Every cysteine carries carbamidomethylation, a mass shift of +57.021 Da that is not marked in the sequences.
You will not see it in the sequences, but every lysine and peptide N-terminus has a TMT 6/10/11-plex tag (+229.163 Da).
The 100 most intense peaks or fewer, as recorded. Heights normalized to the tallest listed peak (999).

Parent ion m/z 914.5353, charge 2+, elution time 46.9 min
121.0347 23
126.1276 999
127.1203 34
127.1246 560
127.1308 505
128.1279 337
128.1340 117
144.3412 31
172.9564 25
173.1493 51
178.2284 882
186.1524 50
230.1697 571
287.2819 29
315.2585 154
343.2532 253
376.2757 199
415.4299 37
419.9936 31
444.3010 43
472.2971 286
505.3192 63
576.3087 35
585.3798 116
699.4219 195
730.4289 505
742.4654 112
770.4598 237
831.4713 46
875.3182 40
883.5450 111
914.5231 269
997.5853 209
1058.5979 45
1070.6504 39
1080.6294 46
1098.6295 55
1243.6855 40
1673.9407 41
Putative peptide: LELGGALNTPQEK (99%)
Modifications: only the fixed ones; Elemental formula: C75[13C]8H140N18[15N]2O25; Mass error: +2.9 ppm; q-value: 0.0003; Precursor neutral mass: 1827.056 Da
Assignments: 126.1276 = tag reporter; 127.1203 = tag reporter; 127.1246 = tag reporter; 127.1308 = tag reporter; 128.1279 = tag reporter; 128.1340 = tag reporter; 230.1697 = whole tag; 315.2585 = a1+; 343.2532 = b1+; 376.2757 = y1+; 444.3010 = a2+; 472.2971 = b2+; 505.3192 = y2+; 585.3798 = b3+; 699.4219 = b5+; 730.4289 = y4+; 742.4654 = a6+; 770.4598 = b6+; 831.4713 = y5+; 883.5450 = b7+; 997.5853 = b8+; 1058.5979 = y7+; 1080.6294 = b9-H2O+; 1098.6295 = b9+; 1243.6855 = y10+

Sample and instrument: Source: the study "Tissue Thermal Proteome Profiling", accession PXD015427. Taxon: Rattus norvegicus. Thermal proteome profiling is applied to tissues from animals dosed with the histone deacetylase inhibitor panobinostat, and to whole blood, to map proteome-wide thermal stability and organ-specific target and off-target engagement. Samples heated across a temperature range are multiplexed with TMT10 labels, so each run holds several temperature points. For digestion, trypsin was used. Instrument: Q Exactive (fragmentation by HCD).